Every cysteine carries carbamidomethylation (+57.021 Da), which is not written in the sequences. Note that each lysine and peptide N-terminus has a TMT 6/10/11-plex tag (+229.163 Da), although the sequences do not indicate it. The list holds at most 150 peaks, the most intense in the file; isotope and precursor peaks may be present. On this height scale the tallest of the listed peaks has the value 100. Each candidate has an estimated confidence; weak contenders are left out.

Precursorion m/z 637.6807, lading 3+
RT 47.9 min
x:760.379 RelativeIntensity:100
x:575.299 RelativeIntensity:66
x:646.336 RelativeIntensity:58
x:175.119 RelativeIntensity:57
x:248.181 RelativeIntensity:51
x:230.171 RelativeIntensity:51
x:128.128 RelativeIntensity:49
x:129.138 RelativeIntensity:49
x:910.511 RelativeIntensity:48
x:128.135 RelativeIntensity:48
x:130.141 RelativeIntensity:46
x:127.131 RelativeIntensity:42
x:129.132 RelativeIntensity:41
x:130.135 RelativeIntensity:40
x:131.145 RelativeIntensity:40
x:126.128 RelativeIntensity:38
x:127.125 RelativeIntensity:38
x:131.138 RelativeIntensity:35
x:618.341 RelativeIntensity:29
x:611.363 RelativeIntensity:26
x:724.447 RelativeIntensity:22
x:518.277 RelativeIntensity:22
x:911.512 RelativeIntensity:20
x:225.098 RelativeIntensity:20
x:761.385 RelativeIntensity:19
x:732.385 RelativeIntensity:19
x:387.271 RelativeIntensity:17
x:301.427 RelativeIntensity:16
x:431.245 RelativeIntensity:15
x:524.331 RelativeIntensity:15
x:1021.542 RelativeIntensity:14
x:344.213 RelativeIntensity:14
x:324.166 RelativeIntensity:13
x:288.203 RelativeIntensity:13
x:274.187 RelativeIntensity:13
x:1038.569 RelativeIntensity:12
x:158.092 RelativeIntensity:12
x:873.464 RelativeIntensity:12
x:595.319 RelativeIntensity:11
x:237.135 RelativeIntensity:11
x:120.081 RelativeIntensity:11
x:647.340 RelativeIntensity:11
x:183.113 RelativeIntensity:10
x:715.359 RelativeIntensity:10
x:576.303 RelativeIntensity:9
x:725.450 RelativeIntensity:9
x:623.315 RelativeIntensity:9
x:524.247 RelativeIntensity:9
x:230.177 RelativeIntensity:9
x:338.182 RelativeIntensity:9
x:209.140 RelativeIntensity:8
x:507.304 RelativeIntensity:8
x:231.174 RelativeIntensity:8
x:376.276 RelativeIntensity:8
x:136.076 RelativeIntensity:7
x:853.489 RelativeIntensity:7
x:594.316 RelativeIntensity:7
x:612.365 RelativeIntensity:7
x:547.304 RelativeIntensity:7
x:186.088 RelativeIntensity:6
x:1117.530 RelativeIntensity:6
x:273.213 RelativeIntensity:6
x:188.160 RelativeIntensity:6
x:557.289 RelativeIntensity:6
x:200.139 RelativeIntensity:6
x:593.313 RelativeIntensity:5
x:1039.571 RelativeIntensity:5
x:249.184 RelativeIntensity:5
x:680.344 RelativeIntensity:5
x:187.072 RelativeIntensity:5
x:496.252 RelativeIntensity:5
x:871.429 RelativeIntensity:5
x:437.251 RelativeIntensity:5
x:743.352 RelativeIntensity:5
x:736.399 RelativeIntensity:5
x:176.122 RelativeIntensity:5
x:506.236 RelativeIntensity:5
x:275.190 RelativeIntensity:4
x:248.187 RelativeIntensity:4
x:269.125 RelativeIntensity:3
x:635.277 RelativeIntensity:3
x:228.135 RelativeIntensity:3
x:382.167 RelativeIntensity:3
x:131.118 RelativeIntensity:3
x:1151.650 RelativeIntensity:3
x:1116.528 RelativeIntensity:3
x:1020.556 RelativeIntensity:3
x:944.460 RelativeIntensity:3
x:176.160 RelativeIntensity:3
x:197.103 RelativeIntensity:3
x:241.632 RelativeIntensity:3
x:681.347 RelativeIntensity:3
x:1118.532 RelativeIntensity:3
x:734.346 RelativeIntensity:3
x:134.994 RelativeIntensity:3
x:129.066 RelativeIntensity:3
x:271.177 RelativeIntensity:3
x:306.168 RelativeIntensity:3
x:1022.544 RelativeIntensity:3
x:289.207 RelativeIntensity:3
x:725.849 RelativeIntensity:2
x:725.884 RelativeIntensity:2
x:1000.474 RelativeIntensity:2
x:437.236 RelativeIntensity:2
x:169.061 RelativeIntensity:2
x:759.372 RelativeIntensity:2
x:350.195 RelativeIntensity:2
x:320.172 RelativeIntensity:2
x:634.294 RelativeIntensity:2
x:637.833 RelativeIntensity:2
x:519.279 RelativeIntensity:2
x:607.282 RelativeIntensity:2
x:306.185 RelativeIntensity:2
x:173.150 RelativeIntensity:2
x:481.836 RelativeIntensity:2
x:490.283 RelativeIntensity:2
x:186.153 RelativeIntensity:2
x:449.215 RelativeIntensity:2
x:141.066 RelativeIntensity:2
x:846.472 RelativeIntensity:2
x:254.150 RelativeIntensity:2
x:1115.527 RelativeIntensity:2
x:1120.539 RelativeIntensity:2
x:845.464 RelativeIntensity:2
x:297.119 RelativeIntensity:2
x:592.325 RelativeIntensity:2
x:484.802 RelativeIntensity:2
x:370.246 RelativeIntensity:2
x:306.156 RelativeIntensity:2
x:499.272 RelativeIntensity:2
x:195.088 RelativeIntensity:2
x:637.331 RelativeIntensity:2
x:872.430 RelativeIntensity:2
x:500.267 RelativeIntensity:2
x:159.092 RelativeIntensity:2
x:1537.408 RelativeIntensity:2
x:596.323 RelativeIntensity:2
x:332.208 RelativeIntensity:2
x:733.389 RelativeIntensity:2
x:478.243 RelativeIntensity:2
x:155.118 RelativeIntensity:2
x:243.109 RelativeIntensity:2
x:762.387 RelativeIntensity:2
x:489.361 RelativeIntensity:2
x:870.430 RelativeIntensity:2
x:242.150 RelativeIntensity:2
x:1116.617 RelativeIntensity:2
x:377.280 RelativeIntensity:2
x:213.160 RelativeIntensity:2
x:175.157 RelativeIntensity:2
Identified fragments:
- reporter ion, 126.128
- reporter ion, 127.125
- reporter ion, 127.131
- reporter ion, 128.128
- reporter ion, 128.135
- int. GA, 129.066
- reporter ion, 129.132
- reporter ion, 129.138
- reporter ion, 130.135
- reporter ion, 130.141
- reporter ion, 131.138
- reporter ion, 131.145
- y1-NH3, 158.092
- int. GE-H2O, 169.061
- y1, 175.119
- y1 M+1, 176.122
- int. AN, 186.088
- int. GE, 187.072
- int. SH-CO, 197.103
- int. NL-CO, 200.139
- int. HV-CO, 209.140
- int. VI, 213.160
- int. SH, 225.098
- int. NL, 228.135
- whole tag, 230.171
- whole tag M+1, 231.174
- int. HV, 237.135
- int. LQ, 242.150
- int. GAN, 243.109
- y2-NH3, 271.177
- y2, 288.203
- y2 M+1, 289.207
- int. SHV-H2O, 306.156
- y5 2+, 306.185
- int. LSH-H2O, 320.172
- int. SHV, 324.166
- int. LSH, 338.182
- b1, 344.213
- y3-NH3, 370.246
- y3, 387.271
- b2, 431.245
- int. LSHV, 437.251
- a3, 490.283
- b3-H2O, 500.267
- y4-NH3, 507.304
- b3, 518.277
- b3 M+1, 519.279
- y4, 524.331
- a4, 547.304
- b4-H2O, 557.289
- b4, 575.299
- b4 M+1, 576.303
- y5, 611.363
- y5 M+1, 612.365
- a5, 618.341
- b5, 646.336
- b5 M+1, 647.340
- y6, 724.447
- y6 M+1, 725.450
- y14-NH3 2+, 732.385
- b6-NH3, 743.352
- b6, 760.379
- b6 M+1, 761.385
- b6 M+2, 762.387
- a7, 845.464
- a7 M+1, 846.472
- y7, 853.489
- b7, 873.464
- y8, 910.511
- y8 M+1, 911.512
- y9-H2O, 1020.556
- y9-NH3, 1021.542
- y9-NH3 M+1, 1022.544
- y9, 1038.569
- y9 M+1, 1039.571
- y10, 1151.650
Candidate peptides:
* NSSGANLQGELSHVIR (0.99)
Modifications: only the fixed ones
Chemical formula: C77[13C]4H136N25[15N]O27
Mass error: +1.6 ppm
Cleavages seen: 15 of 15
Protein match: Zinc finger ZZ-type and EF-hand domain-containing protein 1 (Zzef1, Q5SSH7)
Protein positions: 142-157
Neutral mass: 1910.020 Da

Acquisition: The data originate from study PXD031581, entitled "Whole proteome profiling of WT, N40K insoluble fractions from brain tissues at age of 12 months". Origin (species): Mus musculus. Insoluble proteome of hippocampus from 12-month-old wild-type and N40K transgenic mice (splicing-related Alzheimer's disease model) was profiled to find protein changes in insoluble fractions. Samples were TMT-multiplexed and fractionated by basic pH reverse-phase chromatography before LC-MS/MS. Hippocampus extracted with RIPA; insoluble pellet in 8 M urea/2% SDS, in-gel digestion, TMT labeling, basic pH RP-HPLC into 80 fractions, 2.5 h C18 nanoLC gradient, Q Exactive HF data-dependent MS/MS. Sample details: run type: fraction series; material: hippocampus; time: 12 months of age; extract: RIPA-insoluble fraction (8 M urea, 2% SDS); tmt mix: wild type and N40K transgenic; fraction: 36. Digestion of the proteins employed trypsin. MS2 spectra: HCD, acquired on Q Exactive HF.